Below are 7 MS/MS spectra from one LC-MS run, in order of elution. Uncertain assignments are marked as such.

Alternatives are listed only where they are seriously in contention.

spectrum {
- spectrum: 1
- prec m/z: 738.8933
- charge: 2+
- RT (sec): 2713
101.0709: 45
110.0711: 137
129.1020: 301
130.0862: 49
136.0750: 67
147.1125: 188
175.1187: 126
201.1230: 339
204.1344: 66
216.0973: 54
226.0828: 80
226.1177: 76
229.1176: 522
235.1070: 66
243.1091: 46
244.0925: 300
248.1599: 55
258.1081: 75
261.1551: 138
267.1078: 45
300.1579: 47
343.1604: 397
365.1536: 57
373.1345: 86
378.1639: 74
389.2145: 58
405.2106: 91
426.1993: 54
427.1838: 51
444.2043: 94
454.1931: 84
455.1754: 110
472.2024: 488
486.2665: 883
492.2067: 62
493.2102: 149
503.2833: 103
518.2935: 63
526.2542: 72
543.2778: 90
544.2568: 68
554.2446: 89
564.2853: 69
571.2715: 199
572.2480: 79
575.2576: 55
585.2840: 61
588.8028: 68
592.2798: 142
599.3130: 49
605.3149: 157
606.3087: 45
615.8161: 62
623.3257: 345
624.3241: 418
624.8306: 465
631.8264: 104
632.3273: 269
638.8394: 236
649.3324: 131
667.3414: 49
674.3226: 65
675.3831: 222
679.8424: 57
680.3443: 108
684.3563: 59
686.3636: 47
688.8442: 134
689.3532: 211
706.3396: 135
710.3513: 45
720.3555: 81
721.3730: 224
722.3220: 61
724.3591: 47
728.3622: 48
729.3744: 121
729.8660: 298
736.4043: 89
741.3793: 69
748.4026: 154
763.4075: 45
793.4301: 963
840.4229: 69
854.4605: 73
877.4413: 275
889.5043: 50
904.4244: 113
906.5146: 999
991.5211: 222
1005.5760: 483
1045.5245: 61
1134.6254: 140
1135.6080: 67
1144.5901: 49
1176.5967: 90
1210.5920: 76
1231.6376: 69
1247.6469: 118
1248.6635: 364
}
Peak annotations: 147.1125 is y(1)+ +K; 261.1551 is y(2)+ +N; 389.2145 is y(3)+ +Q; 486.2665 is y(4)+ +P; 623.3257 is y(5)+ +H; 736.4043 is y(6)+ +I; 793.4301 is y(7)+ +G; 906.5146 is y(8)+ +I; 1005.5760 is y(9)+ +V; 1134.6254 is y(10)+ +E; 1248.6635 is y(11)+ +N; 689.3532 is y(12)++ +E; 229.1176 is b(2)+ +VE; 343.1604 is b(3)+ +N; 472.2024 is b(4)+ +E; 571.2715 is b(5)+ +V; 684.3563 is b(6)+ +I; 741.3793 is b(7)+ +G; 854.4605 is b(8)+ +I; 991.5211 is b(9)+ +H; 129.1020 is y(1)-H2O+; 130.0862 is y(1)-NH3+; 1231.6376 is y(11)-NH3+; 454.1931 is b(4)-H2O+; 455.1754 is b(4)-NH3+; 554.2446 is b(5)-NH3+; 201.1230 is a(2)+; 543.2778 is a(5)+; 216.0973 is internal EN-CO; 226.0828 is internal EN-H2O; 226.1177 is internal PQ; 243.1091 is internal QN; 244.0925 is internal EN; 373.1345 is internal ENE; 101.0709 is imm(Q); 110.0711 is imm(H)
Peptide candidates:
  VENEVIGIHPQNK (confidence 0.99)

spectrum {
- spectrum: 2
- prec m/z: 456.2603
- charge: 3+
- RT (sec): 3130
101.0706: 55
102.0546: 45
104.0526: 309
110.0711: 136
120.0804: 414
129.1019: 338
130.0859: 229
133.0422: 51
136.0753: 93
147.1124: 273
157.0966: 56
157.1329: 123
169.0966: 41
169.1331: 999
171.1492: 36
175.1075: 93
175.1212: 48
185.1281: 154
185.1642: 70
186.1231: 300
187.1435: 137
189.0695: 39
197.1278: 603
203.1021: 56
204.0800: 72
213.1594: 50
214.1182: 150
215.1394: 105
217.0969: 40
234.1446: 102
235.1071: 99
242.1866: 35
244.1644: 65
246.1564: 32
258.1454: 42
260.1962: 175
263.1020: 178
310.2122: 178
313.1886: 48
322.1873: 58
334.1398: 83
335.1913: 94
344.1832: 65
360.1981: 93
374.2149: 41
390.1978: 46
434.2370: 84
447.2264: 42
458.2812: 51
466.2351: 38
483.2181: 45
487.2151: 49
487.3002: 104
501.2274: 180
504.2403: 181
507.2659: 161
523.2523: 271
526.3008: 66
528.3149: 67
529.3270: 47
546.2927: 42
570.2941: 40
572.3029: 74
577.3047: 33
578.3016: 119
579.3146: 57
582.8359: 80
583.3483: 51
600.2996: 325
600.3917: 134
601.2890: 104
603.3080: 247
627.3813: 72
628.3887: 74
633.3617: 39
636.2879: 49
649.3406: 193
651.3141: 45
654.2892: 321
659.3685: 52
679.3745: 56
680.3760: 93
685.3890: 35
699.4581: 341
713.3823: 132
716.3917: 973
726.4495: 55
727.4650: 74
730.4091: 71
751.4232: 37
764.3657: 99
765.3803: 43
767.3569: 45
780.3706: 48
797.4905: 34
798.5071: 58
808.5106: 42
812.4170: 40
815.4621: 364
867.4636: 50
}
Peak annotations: 147.1124 is y(1)+ +K; 546.2927 is y(5)+; 659.3685 is y(6)+ +I; 730.4091 is y(7)+ +A; 867.4636 is y(8)+ +H; 434.2370 is y(8)++; 526.3008 is y(10)++ +AI; 582.8359 is y(11)++ +L; 633.3617 is y(12)++ +T; 203.1021 is b(2)+ +TT; 129.1019 is y(1)-H2O+; 130.0859 is y(1)-NH3+; 258.1454 is y(2)-NH3+; 713.3823 is y(7)-NH3+; 175.1075 is a(2)+; 101.0706 is imm(Q); 102.0546 is imm(E); 110.0711 is imm(H)
Peptide candidates:
  TTLAIHAIAEAQK (confidence 0.80)
  TTIAIHAIAEAQK (confidence 0.05)
The sequence fits with Ile and with Leu.
Likely interfering peptide: FDAAFGGAR (2+, m/z 456.22): 246.1564 is y(2)+; 263.1020 is b(2)+; 334.1398 is b(3)+; 360.1981 is y(4)+; 507.2659 is y(5)+; 578.3016 is y(6)+; 649.3406 is y(7)+; 764.3657 is y(8)+

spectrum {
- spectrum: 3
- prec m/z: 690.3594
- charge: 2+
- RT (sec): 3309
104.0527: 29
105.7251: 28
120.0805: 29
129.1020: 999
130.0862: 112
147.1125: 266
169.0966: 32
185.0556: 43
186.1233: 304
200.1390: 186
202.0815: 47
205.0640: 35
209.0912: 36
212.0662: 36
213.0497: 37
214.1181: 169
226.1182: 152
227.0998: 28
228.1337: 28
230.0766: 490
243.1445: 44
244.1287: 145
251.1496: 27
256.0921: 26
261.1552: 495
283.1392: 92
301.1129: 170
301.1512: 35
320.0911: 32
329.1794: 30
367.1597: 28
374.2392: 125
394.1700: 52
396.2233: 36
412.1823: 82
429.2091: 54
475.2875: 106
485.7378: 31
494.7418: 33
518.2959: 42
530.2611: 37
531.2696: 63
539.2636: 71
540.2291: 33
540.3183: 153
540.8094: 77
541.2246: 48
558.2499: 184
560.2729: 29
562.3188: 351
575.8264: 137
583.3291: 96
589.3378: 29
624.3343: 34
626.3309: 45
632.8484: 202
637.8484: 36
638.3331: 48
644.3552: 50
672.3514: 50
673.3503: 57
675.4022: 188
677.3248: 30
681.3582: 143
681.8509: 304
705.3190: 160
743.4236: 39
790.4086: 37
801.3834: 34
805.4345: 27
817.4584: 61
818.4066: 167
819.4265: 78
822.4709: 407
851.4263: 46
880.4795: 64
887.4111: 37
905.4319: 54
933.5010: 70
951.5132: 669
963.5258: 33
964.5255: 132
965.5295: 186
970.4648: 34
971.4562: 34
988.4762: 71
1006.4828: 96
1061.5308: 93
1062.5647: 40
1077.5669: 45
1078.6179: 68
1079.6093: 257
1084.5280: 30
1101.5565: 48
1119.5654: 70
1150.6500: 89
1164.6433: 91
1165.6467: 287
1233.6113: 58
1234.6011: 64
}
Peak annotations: 147.1125 is y(1)+ +K; 261.1552 is y(2)+ +N; 374.2392 is y(3)+ +L; 475.2875 is y(4)+ +T; 562.3188 is y(5)+ +S; 675.4022 is y(6)+ +I; 822.4709 is y(7)+ +F; 951.5132 is y(8)+ +E; 1079.6093 is y(9)+ +K; 1150.6500 is y(10)+ +A; 575.8264 is y(10)++; 632.8484 is y(11)++ +N; 230.0766 is b(2)+ +DN; 301.1129 is b(3)+ +A; 429.2091 is b(4)+ +K; 558.2499 is b(5)+ +E; 705.3190 is b(6)+ +F; 818.4066 is b(7)+ +I; 905.4319 is b(8)+ +S; 1006.4828 is b(9)+ +T; 1119.5654 is b(10)+ +L; 1233.6113 is b(11)+ +N; 129.1020 is y(1)-H2O+; 130.0862 is y(1)-NH3+; 243.1445 is y(2)-H2O+; 244.1287 is y(2)-NH3+; 933.5010 is y(8)-H2O+; 624.3343 is y(11)-NH3++; 212.0662 is b(2)-H2O+; 213.0497 is b(2)-NH3+; 412.1823 is b(4)-NH3+; 541.2246 is b(5)-NH3+; 801.3834 is b(7)-NH3+; 988.4762 is b(9)-H2O+; 494.7418 is b(9)-H2O++; 1101.5565 is b(10)-H2O+; 202.0815 is a(2)+; 677.3248 is a(6)+; 790.4086 is a(7)+; 681.3582 is precursor-H2O++; 681.8509 is precursor-NH3++; 200.1390 is internal AK; 228.1337 is internal LN; 329.1794 is internal AKE; 518.2959 is internal KEFI; 120.0805 is imm(F)
Peptide candidates:
  DNAKEFISTLNK (confidence 0.99)
Likely interfering peptide: TSAGALHVLPVC[Carbamidomethyl]R (2+, m/z 690.87): 531.2696 is y(4)+; 644.3552 is y(5)+; 743.4236 is y(6)+; 880.4795 is y(7)+

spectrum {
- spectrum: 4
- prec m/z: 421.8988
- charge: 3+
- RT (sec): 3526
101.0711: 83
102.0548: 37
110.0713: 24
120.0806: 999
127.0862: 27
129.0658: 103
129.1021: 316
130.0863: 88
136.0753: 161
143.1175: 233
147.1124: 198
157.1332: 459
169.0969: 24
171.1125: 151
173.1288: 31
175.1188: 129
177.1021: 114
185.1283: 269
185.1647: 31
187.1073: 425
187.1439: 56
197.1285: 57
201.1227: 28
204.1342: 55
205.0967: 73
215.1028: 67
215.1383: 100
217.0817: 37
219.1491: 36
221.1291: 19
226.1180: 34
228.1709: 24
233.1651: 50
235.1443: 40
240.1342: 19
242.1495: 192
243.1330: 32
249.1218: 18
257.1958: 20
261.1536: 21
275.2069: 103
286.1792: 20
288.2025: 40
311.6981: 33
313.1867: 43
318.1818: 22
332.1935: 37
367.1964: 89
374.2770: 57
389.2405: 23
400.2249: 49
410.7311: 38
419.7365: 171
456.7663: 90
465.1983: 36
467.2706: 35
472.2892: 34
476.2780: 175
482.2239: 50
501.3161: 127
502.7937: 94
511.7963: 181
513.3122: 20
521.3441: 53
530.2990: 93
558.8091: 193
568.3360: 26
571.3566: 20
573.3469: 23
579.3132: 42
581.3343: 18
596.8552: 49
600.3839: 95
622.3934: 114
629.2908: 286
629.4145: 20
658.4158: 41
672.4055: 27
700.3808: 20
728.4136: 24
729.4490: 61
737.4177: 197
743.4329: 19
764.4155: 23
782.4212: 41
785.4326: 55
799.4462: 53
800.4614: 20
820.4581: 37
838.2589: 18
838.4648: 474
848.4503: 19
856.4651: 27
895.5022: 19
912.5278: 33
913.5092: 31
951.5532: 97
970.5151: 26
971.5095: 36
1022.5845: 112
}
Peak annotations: 147.1124 is y(1)+ +K; 261.1536 is y(2)+ +N; 332.1935 is y(3)+ +A; 700.3808 is y(6)+ +RPD; 799.4462 is y(7)+ +V; 400.2249 is y(7)++; 912.5278 is y(8)+ +I; 456.7663 is y(8)++; 530.2990 is y(9)++ +F; 558.8091 is y(10)++ +G; 205.0967 is b(2)+ +FG; 129.1021 is y(1)-H2O+; 130.0863 is y(1)-NH3+; 782.4212 is y(7)-NH3+; 895.5022 is y(8)-NH3+; 177.1021 is a(2)+; 318.1818 is internal GFI; 120.0806 is imm(F)
Peptide candidates:
  FGFIVRPDANK (confidence 0.99)

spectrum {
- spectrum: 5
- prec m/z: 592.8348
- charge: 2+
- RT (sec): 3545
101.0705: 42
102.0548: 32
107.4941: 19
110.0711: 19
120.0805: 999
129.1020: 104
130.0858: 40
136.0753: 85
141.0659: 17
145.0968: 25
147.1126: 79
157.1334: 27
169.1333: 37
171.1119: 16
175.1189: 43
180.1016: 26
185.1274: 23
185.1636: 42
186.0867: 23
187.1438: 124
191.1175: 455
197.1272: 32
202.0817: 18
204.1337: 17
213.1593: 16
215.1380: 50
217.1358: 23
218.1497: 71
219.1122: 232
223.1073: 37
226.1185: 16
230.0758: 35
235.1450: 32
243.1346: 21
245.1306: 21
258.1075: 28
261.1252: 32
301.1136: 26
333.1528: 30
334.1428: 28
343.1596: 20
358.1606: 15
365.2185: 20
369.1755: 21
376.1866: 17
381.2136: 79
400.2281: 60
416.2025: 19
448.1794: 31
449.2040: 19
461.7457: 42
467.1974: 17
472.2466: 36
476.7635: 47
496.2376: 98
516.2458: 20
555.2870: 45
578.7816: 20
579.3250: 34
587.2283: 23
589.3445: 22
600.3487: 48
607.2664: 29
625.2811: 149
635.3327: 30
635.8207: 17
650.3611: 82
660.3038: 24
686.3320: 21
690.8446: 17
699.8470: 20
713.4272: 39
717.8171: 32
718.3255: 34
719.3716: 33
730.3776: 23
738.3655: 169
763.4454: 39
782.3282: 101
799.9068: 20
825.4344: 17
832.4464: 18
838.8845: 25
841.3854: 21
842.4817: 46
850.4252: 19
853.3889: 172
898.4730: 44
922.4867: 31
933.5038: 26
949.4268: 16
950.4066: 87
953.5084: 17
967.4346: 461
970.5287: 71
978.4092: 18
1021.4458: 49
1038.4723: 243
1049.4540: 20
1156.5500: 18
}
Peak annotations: 175.1189 is y(1)+ +R; 400.2281 is y(3)+ +PQ; 600.3487 is y(5)+ +SI; 713.4272 is y(6)+ +L; 842.4817 is y(7)+ +E; 970.5287 is y(8)+ +Q; 215.1380 is b(2)+ +TI; 472.2466 is b(4)+ +QE; 825.4344 is y(7)-NH3+; 953.5084 is y(8)-NH3+; 476.7635 is y(8)-H2O++; 197.1272 is b(2)-H2O+; 187.1438 is a(2)+; 101.0705 is imm(Q); 102.0548 is imm(E)
Peptide candidates:
  TIQELSIPQR (confidence 0.90)
Likely interfering peptide: FANDLEDYAK (2+, m/z 593.27): 147.1126 is y(1)+; 218.1497 is y(2)+; 219.1122 is b(2)+; 333.1528 is b(3)+; 381.2136 is y(3)+; 448.1794 is b(4)+; 496.2376 is y(4)+; 625.2811 is y(5)+; 738.3655 is y(6)+; 853.3889 is y(7)+; 967.4346 is y(8)+; 1038.4723 is y(9)+

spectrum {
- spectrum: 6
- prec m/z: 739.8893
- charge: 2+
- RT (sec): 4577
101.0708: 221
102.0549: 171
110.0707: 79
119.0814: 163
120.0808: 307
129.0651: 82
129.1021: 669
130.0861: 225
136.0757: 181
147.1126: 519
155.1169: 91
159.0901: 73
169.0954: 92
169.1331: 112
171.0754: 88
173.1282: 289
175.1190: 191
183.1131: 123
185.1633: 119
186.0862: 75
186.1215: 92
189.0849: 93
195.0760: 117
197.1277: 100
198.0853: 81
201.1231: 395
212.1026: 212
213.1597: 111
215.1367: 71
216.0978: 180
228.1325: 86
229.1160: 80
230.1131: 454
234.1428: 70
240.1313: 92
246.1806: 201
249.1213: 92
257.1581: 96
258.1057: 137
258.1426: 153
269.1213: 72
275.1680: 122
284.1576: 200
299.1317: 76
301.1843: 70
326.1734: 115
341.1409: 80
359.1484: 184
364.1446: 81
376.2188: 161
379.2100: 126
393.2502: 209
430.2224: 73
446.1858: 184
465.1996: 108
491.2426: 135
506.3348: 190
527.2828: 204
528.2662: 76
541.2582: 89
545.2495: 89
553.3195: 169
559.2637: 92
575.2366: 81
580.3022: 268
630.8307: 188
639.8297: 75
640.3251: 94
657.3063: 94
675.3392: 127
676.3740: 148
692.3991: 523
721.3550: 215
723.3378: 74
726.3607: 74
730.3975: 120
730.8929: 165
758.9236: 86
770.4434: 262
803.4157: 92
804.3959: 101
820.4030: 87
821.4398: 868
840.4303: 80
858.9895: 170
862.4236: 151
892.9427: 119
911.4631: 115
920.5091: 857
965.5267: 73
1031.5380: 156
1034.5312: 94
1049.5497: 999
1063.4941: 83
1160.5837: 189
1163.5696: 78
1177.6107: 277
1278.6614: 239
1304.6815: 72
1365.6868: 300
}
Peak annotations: 147.1126 is y(1)+ +K; 246.1806 is y(2)+ +V; 393.2502 is y(3)+ +F; 506.3348 is y(4)+ +L; 692.3991 is y(6)+ +GE; 821.4398 is y(7)+ +E; 920.5091 is y(8)+ +V; 1049.5497 is y(9)+ +E; 1177.6107 is y(10)+ +Q; 1278.6614 is y(11)+ +T; 639.8297 is y(11)++; 1365.6868 is y(12)+ +S; 201.1231 is b(2)+ +IS; 129.1021 is y(1)-H2O+; 130.0861 is y(1)-NH3+; 376.2188 is y(3)-NH3+; 1031.5380 is y(9)-H2O+; 1160.5837 is y(10)-NH3+; 580.3022 is y(10)-H2O++; 630.8307 is y(11)-H2O++; 183.1131 is b(2)-H2O+; 284.1576 is b(3)-H2O+; 541.2582 is b(5)-H2O+; 640.3251 is b(6)-H2O+; 173.1282 is a(2)+; 730.8929 is precursor-H2O++; 171.0754 is internal ST-H2O; 189.0849 is internal ST; 212.1026 is internal TQ-H2O; 229.1160 is internal EV; 230.1131 is internal TQ; 258.1057 is internal QE; 446.1858 is internal STQE; 101.0708 is imm(Q); 102.0549 is imm(E); 120.0808 is imm(F)
Peptide candidates:
  ISTQEVEGELFVK (confidence 0.99)

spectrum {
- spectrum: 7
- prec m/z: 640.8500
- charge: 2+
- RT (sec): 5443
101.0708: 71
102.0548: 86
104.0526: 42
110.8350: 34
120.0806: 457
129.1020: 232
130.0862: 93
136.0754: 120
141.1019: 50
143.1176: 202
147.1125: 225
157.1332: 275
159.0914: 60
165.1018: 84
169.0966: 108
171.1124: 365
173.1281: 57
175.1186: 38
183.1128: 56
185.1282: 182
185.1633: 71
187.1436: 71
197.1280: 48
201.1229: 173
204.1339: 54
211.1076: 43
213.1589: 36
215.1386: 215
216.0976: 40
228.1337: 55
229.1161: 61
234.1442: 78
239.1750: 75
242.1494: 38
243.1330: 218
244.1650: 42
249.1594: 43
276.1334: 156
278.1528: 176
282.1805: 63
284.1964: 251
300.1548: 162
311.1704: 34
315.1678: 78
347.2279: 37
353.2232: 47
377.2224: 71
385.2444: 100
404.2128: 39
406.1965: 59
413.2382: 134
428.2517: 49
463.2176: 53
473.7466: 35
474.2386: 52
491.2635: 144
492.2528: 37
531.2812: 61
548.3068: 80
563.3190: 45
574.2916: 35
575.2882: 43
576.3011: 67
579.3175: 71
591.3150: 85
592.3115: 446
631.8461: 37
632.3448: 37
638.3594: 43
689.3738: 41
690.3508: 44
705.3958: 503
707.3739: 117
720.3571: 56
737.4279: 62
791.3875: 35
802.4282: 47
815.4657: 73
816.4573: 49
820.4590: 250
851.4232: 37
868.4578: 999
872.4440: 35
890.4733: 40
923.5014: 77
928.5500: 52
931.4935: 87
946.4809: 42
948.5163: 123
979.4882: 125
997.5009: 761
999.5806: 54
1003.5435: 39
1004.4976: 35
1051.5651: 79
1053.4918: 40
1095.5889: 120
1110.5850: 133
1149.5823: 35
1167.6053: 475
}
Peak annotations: 147.1125 is y(1)+ +K; 278.1528 is y(2)+ +M; 377.2224 is y(3)+ +V; 491.2635 is y(4)+ +N; 592.3115 is y(5)+ +T; 705.3958 is y(6)+ +L; 868.4578 is y(7)+ +Y; 997.5009 is y(8)+ +E; 1110.5850 is y(9)+ +L; 1167.6053 is y(10)+ +G; 171.1124 is b(2)+ +LG; 284.1964 is b(3)+ +L; 413.2382 is b(4)+ +E; 576.3011 is b(5)+ +Y; 1003.5435 is b(9)+; 129.1020 is y(1)-H2O+; 130.0862 is y(1)-NH3+; 474.2386 is y(4)-NH3+; 575.2882 is y(5)-NH3+; 851.4232 is y(7)-NH3+; 979.4882 is y(8)-H2O+; 143.1176 is a(2)+; 385.2444 is a(4)+; 548.3068 is a(5)+; 631.8461 is precursor-H2O++; 187.1436 is internal LT-CO; 197.1280 is internal LT-H2O; 215.1386 is internal LT; 216.0976 is internal TN; 243.1330 is internal LE; 300.1548 is internal GLE; 315.1678 is internal TNV; 406.1965 is internal LEY; 428.2517 is internal LTNV; 463.2176 is internal GLEY; 102.0548 is imm(E); 104.0526 is imm(M); 136.0754 is imm(Y); 632.3448 is precursor-H2O++ isotope
Peptide candidates:
  LGLEYLTNVMK (confidence 0.99)
Likely interfering peptide: ALFQLQTMLSK (2+, m/z 640.36): 185.1282 is b(2)+; 234.1442 is y(2)+; 347.2279 is y(3)+; 579.3175 is y(5)+; 707.3739 is y(6)+; 820.4590 is y(7)+; 948.5163 is y(8)+; 1095.5889 is y(9)+

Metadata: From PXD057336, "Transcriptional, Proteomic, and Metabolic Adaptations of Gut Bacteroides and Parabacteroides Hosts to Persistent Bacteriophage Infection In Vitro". The proteins had been digested by trypsin. Spectra were acquired by HCD fragmentation; the instrument was Orbitrap Exploris 480.